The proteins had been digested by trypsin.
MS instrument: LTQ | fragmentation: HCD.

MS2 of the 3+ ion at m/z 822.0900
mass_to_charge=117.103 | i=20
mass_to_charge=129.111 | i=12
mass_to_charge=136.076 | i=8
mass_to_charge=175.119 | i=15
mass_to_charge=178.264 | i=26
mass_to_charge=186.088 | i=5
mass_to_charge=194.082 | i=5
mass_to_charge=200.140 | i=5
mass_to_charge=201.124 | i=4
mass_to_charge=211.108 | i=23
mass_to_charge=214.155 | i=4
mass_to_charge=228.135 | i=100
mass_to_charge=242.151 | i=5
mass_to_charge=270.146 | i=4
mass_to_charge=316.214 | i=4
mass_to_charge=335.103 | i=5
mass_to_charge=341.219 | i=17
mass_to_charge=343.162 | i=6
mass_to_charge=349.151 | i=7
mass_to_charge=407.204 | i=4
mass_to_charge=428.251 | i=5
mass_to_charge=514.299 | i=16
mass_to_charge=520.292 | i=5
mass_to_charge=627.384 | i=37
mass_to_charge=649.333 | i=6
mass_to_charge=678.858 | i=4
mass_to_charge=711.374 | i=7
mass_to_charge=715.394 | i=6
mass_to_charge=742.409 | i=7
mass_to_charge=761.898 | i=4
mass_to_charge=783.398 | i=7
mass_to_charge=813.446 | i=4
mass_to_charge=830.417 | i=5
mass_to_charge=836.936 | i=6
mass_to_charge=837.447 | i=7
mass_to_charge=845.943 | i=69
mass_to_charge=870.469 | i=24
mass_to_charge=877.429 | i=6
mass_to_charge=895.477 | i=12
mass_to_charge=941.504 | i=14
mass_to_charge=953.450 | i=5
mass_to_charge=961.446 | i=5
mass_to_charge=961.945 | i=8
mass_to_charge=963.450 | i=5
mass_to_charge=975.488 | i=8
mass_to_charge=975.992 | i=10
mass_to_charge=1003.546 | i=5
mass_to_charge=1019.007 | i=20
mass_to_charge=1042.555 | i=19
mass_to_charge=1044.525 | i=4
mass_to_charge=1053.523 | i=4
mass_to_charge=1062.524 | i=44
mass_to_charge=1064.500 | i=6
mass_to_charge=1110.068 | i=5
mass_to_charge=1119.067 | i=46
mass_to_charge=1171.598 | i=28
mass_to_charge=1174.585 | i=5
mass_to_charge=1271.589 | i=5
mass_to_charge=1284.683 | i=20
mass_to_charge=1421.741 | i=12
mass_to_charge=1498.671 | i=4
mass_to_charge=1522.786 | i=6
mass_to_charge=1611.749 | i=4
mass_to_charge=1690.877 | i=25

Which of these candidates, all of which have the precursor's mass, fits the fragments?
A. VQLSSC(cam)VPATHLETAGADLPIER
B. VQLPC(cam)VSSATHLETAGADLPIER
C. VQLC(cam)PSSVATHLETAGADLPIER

Best fit: A
b and y ions matched: 25 for A, 19 for B and 19 for C.

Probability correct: 0.99
Marked peaks: y1+ 175.119, a2+ 200.140, internal LS 201.124, b2-NH3+ 211.108, internal QL-CO 214.155, b2+ 228.135, internal QL 242.151, internal PAT 270.146, internal SSC(cam) 335.103, b3+ 341.219, internal PATH 407.204, b4+ 428.251, y4+ 514.299, internal PATHL 520.292, y5+ 627.384, internal PATHLE 649.333, y13++ 711.374, y6+ 742.409, y14++ 761.898, y7+ 813.446, y16-H2O++ 836.936, y16++ 845.943, y8+ 870.469, y17++ 895.477, y9+ 941.504, y18++ 975.488, b19++ 975.992, y19++ 1019.007, y10+ 1042.555, y20-H2O++ 1053.523, y20++ 1062.524, y21-H2O++ 1110.068, y21++ 1119.067, y11+ 1171.598, y22-NH3++ 1174.585, y12+ 1284.683, y13+ 1421.741, y14+ 1522.786, y16+ 1690.877